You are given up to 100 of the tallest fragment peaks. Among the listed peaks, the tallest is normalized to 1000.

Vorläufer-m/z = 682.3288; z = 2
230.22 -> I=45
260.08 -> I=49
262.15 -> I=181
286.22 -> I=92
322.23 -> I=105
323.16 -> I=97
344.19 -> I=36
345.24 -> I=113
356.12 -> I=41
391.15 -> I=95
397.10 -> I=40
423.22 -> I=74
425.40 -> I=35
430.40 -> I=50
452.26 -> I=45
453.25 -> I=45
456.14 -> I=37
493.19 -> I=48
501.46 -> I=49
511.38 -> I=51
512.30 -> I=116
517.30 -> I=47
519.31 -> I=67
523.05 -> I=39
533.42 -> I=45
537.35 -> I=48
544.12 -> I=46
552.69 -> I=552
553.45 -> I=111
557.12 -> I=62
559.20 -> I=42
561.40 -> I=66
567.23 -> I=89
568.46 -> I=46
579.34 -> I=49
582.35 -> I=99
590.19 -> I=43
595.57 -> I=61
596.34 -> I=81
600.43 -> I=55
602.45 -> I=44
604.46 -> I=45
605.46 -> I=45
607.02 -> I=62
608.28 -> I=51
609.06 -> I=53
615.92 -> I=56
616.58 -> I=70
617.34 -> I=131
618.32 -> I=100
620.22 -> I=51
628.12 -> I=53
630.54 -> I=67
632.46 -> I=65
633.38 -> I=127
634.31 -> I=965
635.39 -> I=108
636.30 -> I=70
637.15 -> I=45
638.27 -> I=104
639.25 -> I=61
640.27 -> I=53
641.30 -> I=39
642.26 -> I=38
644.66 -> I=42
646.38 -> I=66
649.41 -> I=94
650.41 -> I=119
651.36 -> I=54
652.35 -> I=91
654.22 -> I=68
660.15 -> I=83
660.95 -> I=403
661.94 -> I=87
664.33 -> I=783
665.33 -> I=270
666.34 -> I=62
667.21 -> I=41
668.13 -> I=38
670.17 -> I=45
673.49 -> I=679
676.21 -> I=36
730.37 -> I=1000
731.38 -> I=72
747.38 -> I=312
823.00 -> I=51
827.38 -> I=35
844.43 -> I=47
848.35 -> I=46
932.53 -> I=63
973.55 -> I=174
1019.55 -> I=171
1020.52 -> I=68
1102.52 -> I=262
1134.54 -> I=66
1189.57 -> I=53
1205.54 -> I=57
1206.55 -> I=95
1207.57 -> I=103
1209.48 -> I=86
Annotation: 262.15: y2 | 345.24: b1 | 391.15: y3 | 519.31: b3 | 617.34: y5 | 634.31: b4 | 635.39: b4 M+1 | 673.49: parent-H2O++ | 730.37: y6 | 731.38: y6 M+1 | 747.38: b5 | 844.43: b6 | 932.53: y8 | 973.55: b7 | 1019.55: y9 | 1020.52: y9 M+1 | 1102.52: b8 | 1189.57: b9
ID: [TMT6plex]-DSSDLPEESR
Est. probability: 99%
Elemental formula: C52[13C]4H91N14[15N]O24
Precursor mass error: -2.6 ppm
Cleavages seen: 9 of 9
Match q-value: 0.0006
Species: Homo sapiens
Order taken from the database: none

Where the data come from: Source organism: Homo sapiens. The sample: fraction: 2. Protein cleavage by trypsin. Measured on Orbitrap Fusion Lumos (CID). MS2 resolution: low (0.5 m/z tolerance).